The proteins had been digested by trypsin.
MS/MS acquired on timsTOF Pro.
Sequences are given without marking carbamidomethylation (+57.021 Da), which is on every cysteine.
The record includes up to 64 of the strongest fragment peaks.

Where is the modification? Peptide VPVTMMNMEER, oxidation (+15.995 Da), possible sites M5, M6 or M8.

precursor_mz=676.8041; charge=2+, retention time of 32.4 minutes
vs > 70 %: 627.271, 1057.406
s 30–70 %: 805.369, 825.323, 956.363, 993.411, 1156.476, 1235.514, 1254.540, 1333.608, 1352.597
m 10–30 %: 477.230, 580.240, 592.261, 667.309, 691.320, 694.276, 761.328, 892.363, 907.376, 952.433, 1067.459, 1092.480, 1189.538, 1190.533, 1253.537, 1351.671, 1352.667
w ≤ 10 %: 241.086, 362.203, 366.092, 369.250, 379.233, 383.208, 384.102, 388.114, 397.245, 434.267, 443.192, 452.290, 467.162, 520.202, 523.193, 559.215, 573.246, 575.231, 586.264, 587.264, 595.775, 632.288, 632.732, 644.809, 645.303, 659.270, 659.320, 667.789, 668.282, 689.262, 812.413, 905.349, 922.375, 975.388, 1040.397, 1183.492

M8 accounts for y4 at 580.240, b6 at 659.320 and y5 at 694.276, which M6 cannot do. Modification at M8 explains y4 at 580.240, y5 at 694.276 and y6 at 825.323; modification at M5 does not. The residue carrying it is M8: VPVTMMNM[+15.9949]EER.

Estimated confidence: firm, 99%
Assigned peaks:
369.250 → a4
379.233 → b4-H2O
397.245 → b4
520.202 → y8-H2O++
580.240 → y4
627.271 → y10++
644.809 → precursor-CH4SO++
659.320 → b6
667.789 → precursor-H2O++
668.282 → precursor-NH3++
694.276 → y5
761.328 → y6-CH4SO
825.323 → y6
892.363 → y7-CH4SO
956.363 → y7
993.411 → y8-CH4SO
1040.397 → y8-NH3
1057.406 → y8
1092.480 → y9-CH4SO
1156.476 → y9
1189.538 → y10-CH4SO
1190.533 → y10-CH4SO 13C
1235.514 → y10-H2O
1253.537 → y10
1352.597 → precursor